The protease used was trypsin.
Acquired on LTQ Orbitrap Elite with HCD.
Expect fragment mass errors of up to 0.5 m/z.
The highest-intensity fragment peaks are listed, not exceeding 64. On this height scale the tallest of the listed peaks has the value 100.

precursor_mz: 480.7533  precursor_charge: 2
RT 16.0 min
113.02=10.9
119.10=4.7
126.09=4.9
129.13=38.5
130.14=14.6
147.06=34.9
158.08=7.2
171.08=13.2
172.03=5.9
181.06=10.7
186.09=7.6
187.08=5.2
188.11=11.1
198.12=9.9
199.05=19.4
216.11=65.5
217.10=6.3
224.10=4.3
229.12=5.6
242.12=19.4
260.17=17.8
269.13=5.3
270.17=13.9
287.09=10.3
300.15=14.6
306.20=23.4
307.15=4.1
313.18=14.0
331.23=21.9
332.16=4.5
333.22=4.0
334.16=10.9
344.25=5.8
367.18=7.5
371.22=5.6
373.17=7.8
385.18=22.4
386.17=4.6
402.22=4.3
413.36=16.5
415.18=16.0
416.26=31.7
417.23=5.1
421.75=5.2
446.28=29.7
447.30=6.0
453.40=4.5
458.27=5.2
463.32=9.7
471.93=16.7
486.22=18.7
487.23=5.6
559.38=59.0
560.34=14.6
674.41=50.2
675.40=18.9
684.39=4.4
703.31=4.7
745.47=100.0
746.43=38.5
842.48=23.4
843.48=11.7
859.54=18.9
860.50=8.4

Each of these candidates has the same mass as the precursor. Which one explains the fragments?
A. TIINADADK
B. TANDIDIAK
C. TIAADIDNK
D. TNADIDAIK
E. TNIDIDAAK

Answer: D, TNADIDAIK.

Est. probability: 99%
Fragment matches:
745.47 y7
216.11 b2
559.38 y5
674.41 y6
746.43 y7 13C
129.13 y1-H2O
147.06 y1
446.28 y4
842.48 y8-NH3
385.18 b4-NH3
331.23 y3
199.05 b2-NH3
242.12 y2-H2O
675.40 y6 13C
859.54 y8
260.17 y2
471.93 parent-H2O++
560.34 y5 13C
313.18 y3-H2O
270.17 b3-NH3
843.48 y8-NH3 13C
188.11 a2
287.09 b3
198.12 b2-H2O
860.50 y8 13C
447.30 y4 13C
269.13 b3-H2O
386.17 b4-NH3 13C
684.39 b7-NH3
402.22 b4